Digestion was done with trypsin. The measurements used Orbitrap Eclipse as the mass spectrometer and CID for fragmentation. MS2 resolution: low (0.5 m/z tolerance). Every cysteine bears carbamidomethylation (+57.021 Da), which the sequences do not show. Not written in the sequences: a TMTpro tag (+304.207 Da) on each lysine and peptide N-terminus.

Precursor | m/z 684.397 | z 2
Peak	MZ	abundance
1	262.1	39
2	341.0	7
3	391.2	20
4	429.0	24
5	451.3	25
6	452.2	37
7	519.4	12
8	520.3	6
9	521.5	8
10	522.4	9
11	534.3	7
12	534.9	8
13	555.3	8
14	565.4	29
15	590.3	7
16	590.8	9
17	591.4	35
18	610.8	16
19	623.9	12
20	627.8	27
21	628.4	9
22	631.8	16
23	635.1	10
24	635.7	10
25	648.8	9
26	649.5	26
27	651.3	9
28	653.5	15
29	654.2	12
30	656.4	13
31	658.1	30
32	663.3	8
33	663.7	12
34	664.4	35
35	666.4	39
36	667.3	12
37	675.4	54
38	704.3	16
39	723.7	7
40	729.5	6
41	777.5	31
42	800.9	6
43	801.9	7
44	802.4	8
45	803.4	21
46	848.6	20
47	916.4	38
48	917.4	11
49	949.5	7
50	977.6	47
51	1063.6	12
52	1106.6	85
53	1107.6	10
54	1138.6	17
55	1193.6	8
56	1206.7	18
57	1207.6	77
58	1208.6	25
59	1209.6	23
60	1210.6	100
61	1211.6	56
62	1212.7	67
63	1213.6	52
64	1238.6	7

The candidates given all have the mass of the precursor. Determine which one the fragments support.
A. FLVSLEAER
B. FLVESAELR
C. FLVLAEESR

C
Matching b and y ions: 7 for A, 7 for B and 15 for C.

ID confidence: 99%
Peak assignments:
m/z 1106.6: b(7)
m/z 675.4: prec-H2O²⁺
m/z 977.6: b(6)
m/z 262.1: y(2)
m/z 916.4: y(8)
m/z 452.2: b(1)
m/z 664.4: b(3)
m/z 591.4: y(5)
m/z 777.5: b(4)
m/z 565.4: b(2)
m/z 803.4: y(7)
m/z 848.6: b(5)
m/z 391.2: y(3)
m/z 704.3: y(6)
m/z 917.4: y(8)+i
m/z 1107.6: b(7)+i
m/z 1193.6: b(8)
m/z 949.5: a(6)